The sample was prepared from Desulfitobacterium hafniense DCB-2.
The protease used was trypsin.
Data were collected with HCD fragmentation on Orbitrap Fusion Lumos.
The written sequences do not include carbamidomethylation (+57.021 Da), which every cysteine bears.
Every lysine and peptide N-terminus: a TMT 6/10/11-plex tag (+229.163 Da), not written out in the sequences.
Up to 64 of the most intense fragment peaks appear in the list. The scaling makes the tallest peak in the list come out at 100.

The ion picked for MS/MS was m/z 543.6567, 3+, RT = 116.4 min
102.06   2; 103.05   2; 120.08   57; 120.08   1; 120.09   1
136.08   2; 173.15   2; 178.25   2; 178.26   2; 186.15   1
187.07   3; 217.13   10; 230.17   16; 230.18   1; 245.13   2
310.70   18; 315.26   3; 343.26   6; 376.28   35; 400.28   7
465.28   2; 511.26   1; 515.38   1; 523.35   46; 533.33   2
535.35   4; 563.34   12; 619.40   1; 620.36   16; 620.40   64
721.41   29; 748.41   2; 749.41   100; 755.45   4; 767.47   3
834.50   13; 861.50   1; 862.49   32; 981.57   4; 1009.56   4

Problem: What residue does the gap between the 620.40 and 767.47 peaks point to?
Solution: The difference is 147.07, which corresponds to phenylalanine (F), residue mass 147.07.

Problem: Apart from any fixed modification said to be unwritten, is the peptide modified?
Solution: Modifications to report: none.

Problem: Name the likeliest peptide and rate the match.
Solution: {"LGYGELFPFK": "almost certain, 99%"}

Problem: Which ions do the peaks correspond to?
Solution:
| m/z | ion |
|---|---|
| 749.41 | b5 |
| 620.40 | y3 |
| 120.08 | Imm-F |
| 523.35 | y2 |
| 376.28 | y1 |
| 862.49 | b6 |
| 721.41 | a5 |
| 310.70 | y3^2 |
| 230.17 | tag ion |
| 620.36 | b4 |
| 834.50 | a6 |
| 563.34 | b3 |
| 217.13 | FP-CO internal |
| 400.28 | b2 |
| 343.26 | b1 |
| 535.35 | a3 |
| 981.57 | a7 |
| 1009.56 | b7 |
| 187.07 | GE internal |
| 767.47 | y4 |
| 315.26 | a1 |
| 245.13 | FP internal |
| 102.06 | Imm-E |
| 136.08 | Imm-Y |

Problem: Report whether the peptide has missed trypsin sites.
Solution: None present.

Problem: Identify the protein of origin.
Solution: Nitrate reductase (napA, B8G227), residues 544 to 553.

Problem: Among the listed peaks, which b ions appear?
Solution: b1, b2, b3, b4, b5, b6 and b7.